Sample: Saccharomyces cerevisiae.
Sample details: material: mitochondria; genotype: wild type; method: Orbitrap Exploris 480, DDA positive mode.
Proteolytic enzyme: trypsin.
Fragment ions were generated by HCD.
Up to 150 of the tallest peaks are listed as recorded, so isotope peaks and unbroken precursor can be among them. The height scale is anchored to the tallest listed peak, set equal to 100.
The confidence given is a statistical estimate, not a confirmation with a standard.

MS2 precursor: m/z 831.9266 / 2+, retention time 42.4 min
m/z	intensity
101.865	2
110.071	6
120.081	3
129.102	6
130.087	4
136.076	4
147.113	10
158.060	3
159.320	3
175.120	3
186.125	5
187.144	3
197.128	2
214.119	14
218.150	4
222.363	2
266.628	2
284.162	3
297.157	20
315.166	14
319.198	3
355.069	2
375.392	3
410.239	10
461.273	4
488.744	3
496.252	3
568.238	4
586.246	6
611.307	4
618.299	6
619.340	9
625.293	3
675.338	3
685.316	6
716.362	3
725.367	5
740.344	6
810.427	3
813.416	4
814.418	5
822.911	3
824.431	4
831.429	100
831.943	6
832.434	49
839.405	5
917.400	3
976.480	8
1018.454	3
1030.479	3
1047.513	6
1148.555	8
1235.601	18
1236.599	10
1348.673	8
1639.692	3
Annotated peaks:
110.071 → imm. H
129.102 → y_1-H2O
130.087 → y_1-NH3
136.076 → imm. Y
147.113 → y_1
186.125 → a_2
214.119 → b_2
218.150 → y_2
297.157 → b_3-H2O
315.166 → b_3
319.198 → y_3
410.239 → b_4-H2O
488.744 → y_8²⁺
611.307 → y_5
618.299 → y_11²⁺
716.362 → y_13-H2O²⁺
725.367 → y_13²⁺
740.344 → y_6
822.911 → precursor-H2O²⁺
824.431 → b_8
839.405 → y_7
976.480 → y_8
1030.479 → y_9-NH3
1047.513 → y_9
1148.555 → y_10
1235.601 → y_11
1236.599 → y_11+i
1348.673 → y_12
Best candidate: (+43.01)-GITISTAHVEYETAK - 0.85
Calculated mass: 1661.8261 Da; Mass error: +7.6 ppm; Intensity explained: 45%; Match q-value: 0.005; Protein: Elongation factor Tu, mitochondrial (TUF1, P02992); Residues: 96-110; Neutral mass: 1661.839 Da; Stretches of unproven order: G1-I2, Y11-E12